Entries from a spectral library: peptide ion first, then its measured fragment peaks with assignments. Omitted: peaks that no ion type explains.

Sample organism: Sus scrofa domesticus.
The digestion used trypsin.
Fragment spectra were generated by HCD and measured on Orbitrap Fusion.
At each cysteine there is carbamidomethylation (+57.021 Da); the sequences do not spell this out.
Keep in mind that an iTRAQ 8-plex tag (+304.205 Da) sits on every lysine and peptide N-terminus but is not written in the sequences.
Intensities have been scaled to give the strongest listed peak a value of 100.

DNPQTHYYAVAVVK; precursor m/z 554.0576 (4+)
110.072	23	imm(H)
136.076	11	imm(Y)
275.695	7	y2++
420.235	16	b1
451.314	100	y1
490.246	17	b6-H2O++
499.251	61	b6++
534.278	15	b2
550.382	48	y2
580.784	73	b7++
662.316	67	b8++
697.834	90	b9++
747.369	16	b10++
759.381	9	b4
842.425	8	b5-H2O
860.438	16	b5
Estimated probability: 99%

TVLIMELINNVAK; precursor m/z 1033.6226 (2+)
305.209	52	tag ion
406.254	50	b1
451.314	100	y1
487.319	19	b2-H2O
505.324	65	b2
522.357	47	y2
618.411	84	b3
621.418	19	y3
731.491	54	b4
862.537	26	b5
991.580	59	b6
1104.649	43	b7
Estimated probability: 99%

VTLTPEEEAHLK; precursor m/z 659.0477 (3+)
110.072	48	imm(H)
305.208	37	tag ion
351.234	15	y3++
356.144	13	internal-PEE
404.277	35	b1
451.314	100	y1
487.314	16	b2-H2O
505.324	31	b2
564.399	39	y2
618.409	16	b3
701.450	29	y3
719.456	28	b4
Estimated probability: 99%